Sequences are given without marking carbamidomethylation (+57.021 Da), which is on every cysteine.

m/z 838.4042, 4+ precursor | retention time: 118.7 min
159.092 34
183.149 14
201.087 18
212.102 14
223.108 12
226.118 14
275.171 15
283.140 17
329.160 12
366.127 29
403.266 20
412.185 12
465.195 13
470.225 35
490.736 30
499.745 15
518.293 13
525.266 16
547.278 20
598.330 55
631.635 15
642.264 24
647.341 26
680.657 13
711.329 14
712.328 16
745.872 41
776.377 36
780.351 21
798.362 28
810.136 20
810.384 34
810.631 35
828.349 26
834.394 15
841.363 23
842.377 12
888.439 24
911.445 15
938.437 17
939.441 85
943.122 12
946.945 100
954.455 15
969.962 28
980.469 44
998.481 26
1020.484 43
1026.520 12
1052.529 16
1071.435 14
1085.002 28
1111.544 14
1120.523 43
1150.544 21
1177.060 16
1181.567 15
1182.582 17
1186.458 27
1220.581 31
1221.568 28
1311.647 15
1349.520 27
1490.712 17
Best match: LPNAEGESISLAEFPQKNEDEIYEEDKQK [high, 90%]; or PLNAEGESISLAEFPQKNEDEIYEEDKQK [very low, 5%]
PTMs: none
Molecular formula: C145H224N36O55
Cleavages seen: 19 of 28
Species: Aquifex aeolicus
Neutral mass: 3349.588 Da
Fragment ions, taking the likeliest candidate:
159.092 34 n/a
183.149 14 a2
201.087 18 AE internal
212.102 14 PN internal
223.108 12 n/a
226.118 14 PQ internal
275.171 15 y2
283.140 17 PNA internal
329.160 12 n/a
366.127 29 n/a
403.266 20 y3
412.185 12 PNAE internal
465.195 13 n/a
470.225 35 y7 2+
490.736 30 n/a
499.745 15 n/a
518.293 13 y4
525.266 16 b5
547.278 20 n/a
598.330 55 n/a
631.635 15 y15 3+
642.264 24 n/a
647.341 26 y5
680.657 13 y16 3+
711.329 14 b7
712.328 16 PQKNED internal
745.872 41 n/a
776.377 36 y6
780.351 21 b8-H2O
798.362 28 b8
810.136 20 y28 4+
810.384 34 y28 4+ M+1
810.631 35 y28 4+ M+2
828.349 26 n/a
834.394 15 y13 2+
841.363 23 n/a
842.377 12 n/a
888.439 24 n/a
911.445 15 b9
938.437 17 y15-NH3 2+
939.441 85 y7
943.122 12 n/a
946.945 100 y15 2+
954.455 15 n/a
969.962 28 n/a
980.469 44 b10-H2O
998.481 26 b10
1020.484 43 y16 2+
1026.520 12 n/a
1052.529 16 y8
1071.435 14 n/a
1085.002 28 y17 2+
1111.544 14 n/a
1120.523 43 y18 2+
1150.544 21 n/a
1177.060 16 y19 2+
1181.567 15 y9
1182.582 17 n/a
1186.458 27 n/a
1220.581 31 y20 2+
1221.568 28 n/a
1311.647 15 b13
1349.520 27 n/a
1490.712 17 n/a

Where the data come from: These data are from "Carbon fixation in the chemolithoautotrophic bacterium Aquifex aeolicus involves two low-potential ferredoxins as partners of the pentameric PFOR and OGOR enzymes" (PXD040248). Taxonomy: Aquifex aeolicus. Cells lysed, total soluble and membrane proteins solubilised in 5% SDS, trypsin digested on S-Trap micro columns; nano-LC C18 (EASY-spray) on Q Exactive Plus, top-10 data-dependent acquisition, Proteome Discoverer/Sequest search. Experimental condition: strain: VF5; material: cells; medium: SME mineral medium with thiosulfate under H2/CO2; time: late exponential phase; extract: total protein extract (5% SDS), S-Trap digestion. Enzyme used for proteolysis: trypsin. Peptide fragmentation: HCD.